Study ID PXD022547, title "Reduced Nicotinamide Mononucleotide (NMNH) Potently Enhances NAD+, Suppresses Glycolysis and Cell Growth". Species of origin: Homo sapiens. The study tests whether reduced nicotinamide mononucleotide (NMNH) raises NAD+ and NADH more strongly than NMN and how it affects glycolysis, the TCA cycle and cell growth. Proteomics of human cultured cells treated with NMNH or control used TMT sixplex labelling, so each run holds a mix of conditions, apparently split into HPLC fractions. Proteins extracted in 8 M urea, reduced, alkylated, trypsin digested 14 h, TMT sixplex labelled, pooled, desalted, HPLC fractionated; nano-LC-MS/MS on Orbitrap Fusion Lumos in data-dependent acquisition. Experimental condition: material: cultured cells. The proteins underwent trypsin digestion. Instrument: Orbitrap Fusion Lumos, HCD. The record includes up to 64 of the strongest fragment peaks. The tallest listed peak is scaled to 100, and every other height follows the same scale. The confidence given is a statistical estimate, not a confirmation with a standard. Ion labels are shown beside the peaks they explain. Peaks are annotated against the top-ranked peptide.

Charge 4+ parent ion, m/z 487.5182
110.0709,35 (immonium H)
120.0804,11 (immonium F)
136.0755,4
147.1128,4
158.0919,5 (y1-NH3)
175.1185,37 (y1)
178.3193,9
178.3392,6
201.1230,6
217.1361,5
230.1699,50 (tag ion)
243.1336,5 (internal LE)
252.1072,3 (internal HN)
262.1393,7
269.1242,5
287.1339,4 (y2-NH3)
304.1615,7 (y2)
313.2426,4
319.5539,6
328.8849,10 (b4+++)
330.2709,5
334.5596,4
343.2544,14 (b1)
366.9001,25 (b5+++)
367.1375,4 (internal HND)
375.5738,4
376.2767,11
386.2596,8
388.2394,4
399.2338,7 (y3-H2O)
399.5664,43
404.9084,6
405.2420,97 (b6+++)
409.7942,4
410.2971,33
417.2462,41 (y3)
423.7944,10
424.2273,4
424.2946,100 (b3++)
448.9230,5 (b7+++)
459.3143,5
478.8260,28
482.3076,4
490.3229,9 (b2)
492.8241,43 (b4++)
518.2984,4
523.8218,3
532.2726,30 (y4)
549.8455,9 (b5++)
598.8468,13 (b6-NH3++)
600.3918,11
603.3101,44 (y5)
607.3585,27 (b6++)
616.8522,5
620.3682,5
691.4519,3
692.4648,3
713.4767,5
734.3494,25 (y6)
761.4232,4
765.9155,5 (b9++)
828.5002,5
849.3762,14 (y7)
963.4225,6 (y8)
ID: (tmt)-LFK(tmt)HNDMADLER - 99%
Modified residues: a TMT 6/10/11-plex tag on the N-terminus and a TMT 6/10/11-plex tag on K3
Share of listed intensity explained: 71%
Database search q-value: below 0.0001
Order taken from the database: none